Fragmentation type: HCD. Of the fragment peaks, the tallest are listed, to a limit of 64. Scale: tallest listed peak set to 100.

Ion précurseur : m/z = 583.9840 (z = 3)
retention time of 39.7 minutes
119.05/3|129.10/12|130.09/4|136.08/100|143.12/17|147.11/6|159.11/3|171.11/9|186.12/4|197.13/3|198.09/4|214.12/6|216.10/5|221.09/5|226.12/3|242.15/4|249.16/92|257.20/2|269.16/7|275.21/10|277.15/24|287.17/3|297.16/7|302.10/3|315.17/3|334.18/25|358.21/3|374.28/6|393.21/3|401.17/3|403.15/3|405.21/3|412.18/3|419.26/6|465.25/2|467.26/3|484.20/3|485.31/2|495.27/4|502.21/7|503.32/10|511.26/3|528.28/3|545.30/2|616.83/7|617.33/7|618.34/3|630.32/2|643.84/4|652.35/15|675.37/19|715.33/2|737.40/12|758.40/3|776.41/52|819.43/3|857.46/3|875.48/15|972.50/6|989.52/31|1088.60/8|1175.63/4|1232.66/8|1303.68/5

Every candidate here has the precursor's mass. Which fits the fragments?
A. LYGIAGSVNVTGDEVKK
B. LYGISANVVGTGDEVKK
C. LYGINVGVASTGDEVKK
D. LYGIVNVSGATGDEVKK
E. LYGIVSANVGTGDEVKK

A = LYGIAGSVNVTGDEVKK. Compare the matched b and y ions: 19 for A, 12 for B, 12 for C, 12 for D and 12 for E.

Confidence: firm, 99%
Annotation:
m/z 136.08: imm. Y
m/z 249.16: a2
m/z 776.41: y7
m/z 989.52: y9
m/z 334.18: b3
m/z 277.15: b2
m/z 675.37: y6
m/z 143.12: internal GI-CO
m/z 652.35: y13^2
m/z 875.48: y8
m/z 737.40: y15^2
m/z 129.10: y1-H2O
m/z 503.32: y4
m/z 275.21: y2
m/z 171.11: internal GI
m/z 1088.60: y10
m/z 1232.66: y12
m/z 617.33: y12^2+i
m/z 616.83: y12^2
m/z 297.16: internal NVT-H2O
m/z 147.11: y1
m/z 972.50: y9-NH3
m/z 214.12: internal VN
m/z 374.28: y3
m/z 1303.68: y13
m/z 216.10: internal AGS
m/z 221.09: internal YG
m/z 198.09: internal AGS-H2O
m/z 1175.63: y11
m/z 130.09: y1-NH3
m/z 242.15: internal GIA
m/z 186.12: internal VN-CO
m/z 643.84: y13-NH3^2
m/z 495.27: y9^2
m/z 405.21: internal YGIA
m/z 403.15: internal TGDE
m/z 315.17: internal NVT
m/z 618.34: y5
m/z 401.17: internal GDEV
m/z 758.40: y7-H2O
m/z 302.10: internal GDE
m/z 257.20: y2-H2O
m/z 485.31: y4-H2O